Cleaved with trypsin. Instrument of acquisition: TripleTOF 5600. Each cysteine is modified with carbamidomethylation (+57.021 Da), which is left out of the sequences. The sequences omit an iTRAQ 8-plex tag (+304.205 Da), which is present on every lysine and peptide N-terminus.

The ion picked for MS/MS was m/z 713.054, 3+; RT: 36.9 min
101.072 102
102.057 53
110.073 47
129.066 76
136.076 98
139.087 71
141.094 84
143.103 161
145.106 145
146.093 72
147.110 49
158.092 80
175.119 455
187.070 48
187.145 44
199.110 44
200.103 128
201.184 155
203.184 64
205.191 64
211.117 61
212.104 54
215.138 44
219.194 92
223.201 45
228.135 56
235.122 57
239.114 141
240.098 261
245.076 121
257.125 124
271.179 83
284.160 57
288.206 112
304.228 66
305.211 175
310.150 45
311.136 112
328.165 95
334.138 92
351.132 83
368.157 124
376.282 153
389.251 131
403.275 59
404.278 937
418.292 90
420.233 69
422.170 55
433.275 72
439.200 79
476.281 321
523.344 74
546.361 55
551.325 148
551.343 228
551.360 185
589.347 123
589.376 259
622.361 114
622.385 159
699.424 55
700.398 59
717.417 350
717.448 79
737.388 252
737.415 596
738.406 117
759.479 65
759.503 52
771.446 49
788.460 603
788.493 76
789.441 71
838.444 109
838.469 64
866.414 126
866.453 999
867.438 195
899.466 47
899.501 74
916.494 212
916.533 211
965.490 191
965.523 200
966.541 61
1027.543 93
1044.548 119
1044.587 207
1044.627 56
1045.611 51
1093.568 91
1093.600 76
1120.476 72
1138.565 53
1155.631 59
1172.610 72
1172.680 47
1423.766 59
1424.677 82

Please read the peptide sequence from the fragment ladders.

At charge 3+, a precursor m/z of 713.054 gives a neutral mass of 2136.140 Da.

y series, C-terminal end first, starting from the mass of water plus a proton (19.018):
y1 175.119: +156.101 = R
y2 288.206: +113.087 = L/I
y3 389.251: +101.045 = T
y4 476.281: +87.030 = S
y5 589.376: +113.095 = L/I
y6 717.417: +128.041 = Q
y7 788.460: +71.043 = A
y8 916.533: +128.073 = Q
y9 1044.587: +128.054 = Q
Step from the last y ion to MH+: 1092.56 = a stretch that the mass alone does not identify

Here is the b series, read from the N-terminus and starting from a proton (1.007):
b1 404.278: +403.271 = V with the terminal +304.21
b2 551.343: +147.065 = F
b3 622.385: +71.042 = A
b4 737.415: +115.030 = D
b5 866.453: +129.038 = E
b6 965.523: +99.070 = V
b7 1093.568: +128.045 = Q

Match: VFADEVQQQAQLSTIR, calculated mass 2136.148 Da. The mass differences alone cannot distinguish L from I.

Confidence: almost certain, 99%
Assignments: 866.453 b5; 404.278 b1; 788.460 y7; 737.415 b4; 175.119 y1; 717.417 y6; 476.281 y4; 589.376 y5; 551.343 b2; 916.533 y8; 1044.587 y9; 965.523 b6; 867.438 y15++; 305.211 intact tag; 622.385 b3; 376.282 a1; 389.251 y3; 200.103 QA internal; 257.125 QQ internal; 245.076 DE internal; 288.206 y2; 101.072 Q immonium; 1027.543 y9-NH3; 334.138 FAD internal; 1093.568 b7; 271.179 y2-NH3; 158.092 y1-NH3; 899.501 y8-NH3; 700.398 y6-NH3; 1155.631 y10-NH3; 228.135 VQ internal; 699.424 y6-H2O; 771.446 y7-NH3; 187.070 AD internal; 187.145 TI-CO internal; 215.138 TI internal